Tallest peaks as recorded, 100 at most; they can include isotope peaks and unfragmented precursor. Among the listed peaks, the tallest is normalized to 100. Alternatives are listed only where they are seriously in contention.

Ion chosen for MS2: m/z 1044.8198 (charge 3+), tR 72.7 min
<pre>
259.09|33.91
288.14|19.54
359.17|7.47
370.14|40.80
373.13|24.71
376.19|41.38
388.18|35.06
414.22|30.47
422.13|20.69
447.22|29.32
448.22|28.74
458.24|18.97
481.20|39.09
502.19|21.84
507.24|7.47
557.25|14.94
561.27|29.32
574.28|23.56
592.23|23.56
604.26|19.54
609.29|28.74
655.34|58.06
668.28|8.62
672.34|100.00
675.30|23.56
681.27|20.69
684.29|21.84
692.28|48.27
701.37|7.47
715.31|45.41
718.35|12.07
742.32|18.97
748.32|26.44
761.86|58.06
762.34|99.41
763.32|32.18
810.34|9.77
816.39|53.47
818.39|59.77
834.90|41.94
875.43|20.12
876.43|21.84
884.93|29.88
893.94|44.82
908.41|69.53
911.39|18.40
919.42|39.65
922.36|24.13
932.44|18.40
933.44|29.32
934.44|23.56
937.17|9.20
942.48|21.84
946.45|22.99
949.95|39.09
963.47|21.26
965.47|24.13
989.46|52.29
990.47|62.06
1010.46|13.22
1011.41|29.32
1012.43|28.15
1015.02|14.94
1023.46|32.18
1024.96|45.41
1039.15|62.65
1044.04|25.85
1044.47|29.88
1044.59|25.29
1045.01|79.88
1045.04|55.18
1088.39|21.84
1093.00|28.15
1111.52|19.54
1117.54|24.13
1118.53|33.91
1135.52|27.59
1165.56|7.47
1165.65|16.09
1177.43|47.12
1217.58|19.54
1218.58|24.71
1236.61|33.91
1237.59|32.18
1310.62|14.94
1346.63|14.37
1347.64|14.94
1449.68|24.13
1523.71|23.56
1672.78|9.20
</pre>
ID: SPMGTVVGSFATTQASYTEEVGGISNNANDK - 0.90
Modified residues: none | Share of listed intensity explained: 31% | Bonds covered: 14 of 30 | Species: Flavobacterium johnsoniae | Order not shown by the fragments: S1-V7, G8-S9, A11-T13, Q14-T18, E20-V21, N29-K31
Assignments:
- 288.14: a3
- 376.19: y3
- 447.22: y4
- 481.20: int SYTE
- 561.27: y5
- 609.29: y12 2+
- 672.34: b7
- 675.30: y6
- 762.34: y7
- 816.39: b9
- 875.43: y8
- 876.43: y8 M+1
- 932.44: y9
- 963.47: b10
- 989.46: y10
- 990.47: y19-H2O 2+
- 1039.15: precursor-NH3 3+
- 1117.54: b12-H2O
- 1217.58: y12
- 1218.58: b13-H2O
- 1236.61: b13
- 1346.63: y13
- 1347.64: b14-NH3

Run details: The material is from Flavobacterium johnsoniae. Proteins were subjected to digestion with trypsin. Instrument | timsTOF Pro.